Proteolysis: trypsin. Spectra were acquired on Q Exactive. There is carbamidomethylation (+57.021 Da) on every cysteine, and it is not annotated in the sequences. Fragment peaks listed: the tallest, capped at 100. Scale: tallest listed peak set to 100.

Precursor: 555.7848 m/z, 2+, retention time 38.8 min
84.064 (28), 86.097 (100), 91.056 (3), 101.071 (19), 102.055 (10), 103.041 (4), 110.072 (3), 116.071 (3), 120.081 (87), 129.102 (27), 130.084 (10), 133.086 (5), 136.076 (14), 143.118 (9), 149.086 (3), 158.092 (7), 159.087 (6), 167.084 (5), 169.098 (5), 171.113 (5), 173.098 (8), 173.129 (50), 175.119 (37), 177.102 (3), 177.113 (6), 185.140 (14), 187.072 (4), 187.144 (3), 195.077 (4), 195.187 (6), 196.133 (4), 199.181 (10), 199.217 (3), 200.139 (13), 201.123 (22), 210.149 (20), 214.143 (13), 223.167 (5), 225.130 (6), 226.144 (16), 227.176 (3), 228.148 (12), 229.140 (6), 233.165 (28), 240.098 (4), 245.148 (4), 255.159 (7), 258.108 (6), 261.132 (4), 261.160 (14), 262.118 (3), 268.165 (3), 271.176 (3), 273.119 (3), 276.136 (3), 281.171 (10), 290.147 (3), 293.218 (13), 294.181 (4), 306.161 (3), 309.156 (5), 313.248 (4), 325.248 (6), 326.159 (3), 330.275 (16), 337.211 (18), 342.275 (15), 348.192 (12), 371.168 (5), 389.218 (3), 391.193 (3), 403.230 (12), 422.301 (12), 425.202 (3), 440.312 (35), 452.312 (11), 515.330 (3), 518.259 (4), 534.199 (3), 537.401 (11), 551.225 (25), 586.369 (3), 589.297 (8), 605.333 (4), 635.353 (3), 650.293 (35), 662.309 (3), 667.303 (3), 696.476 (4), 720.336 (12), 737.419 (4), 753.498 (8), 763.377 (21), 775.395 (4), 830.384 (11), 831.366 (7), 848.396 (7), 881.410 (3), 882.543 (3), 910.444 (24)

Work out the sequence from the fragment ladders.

The precursor is at m/z 555.7848, its charge is 2+, and its neutral mass is 1109.555 Da.

y series, reading in from the C-terminus, initial value water plus a proton (19.018):
y1 175.119: +156.101 = R
y2 290.147: +115.028 = D
y3 391.193: +101.046 = T
y4 551.225: +160.032 = C(+57.02)
y5 650.293: +99.068 = V
y6 763.377: +113.084 = L/I
y7 910.444: +147.067 = F
Remainder from the last y ion to MH+: 200.12 = a mass that would fit L/I + S, or T + V

b ladder, read from the N-terminal end, beginning with a proton (1.007):
b2 201.123: +200.116 = a mass that would fit L/I + S, or T + V
b3 348.192: +147.069 = F

So far the sequence reads [200.116]FLVCTDR, with masses in place of the unread parts. L = Leu or Ile.

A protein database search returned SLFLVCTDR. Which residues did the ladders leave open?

Gap 200.116 -> SL (200.116)
Peptide mass: 1109.554 Da (calculated).

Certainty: confident, 99%
Assignments: 86.097 L/I immonium; 120.081 F immonium; 158.092 y1-NH3; 173.129 a2; 175.119 y1; 201.123 b2; 273.119 y2-NH3; 290.147 y2; 348.192 b3; 391.193 y3; 534.199 y4-NH3; 551.225 y4; 650.293 y5; 763.377 y6; 910.444 y7